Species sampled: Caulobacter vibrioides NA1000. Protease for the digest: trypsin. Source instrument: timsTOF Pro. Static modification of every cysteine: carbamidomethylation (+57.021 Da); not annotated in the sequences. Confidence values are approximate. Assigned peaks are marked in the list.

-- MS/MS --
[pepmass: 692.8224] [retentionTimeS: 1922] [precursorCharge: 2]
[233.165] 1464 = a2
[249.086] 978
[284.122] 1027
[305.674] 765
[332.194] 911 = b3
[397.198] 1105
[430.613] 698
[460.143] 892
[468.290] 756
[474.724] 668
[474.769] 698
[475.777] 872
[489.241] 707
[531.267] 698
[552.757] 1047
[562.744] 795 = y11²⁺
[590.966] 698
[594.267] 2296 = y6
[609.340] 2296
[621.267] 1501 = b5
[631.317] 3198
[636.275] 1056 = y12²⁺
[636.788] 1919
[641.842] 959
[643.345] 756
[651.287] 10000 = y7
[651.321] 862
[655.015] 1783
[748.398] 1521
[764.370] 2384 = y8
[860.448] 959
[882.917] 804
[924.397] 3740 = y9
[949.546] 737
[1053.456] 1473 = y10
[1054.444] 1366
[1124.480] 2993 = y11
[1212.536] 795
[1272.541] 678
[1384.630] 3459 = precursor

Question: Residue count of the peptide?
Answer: The peptide is 13 residues long.

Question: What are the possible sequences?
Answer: IFAECLGGGMSSR
Conf.: high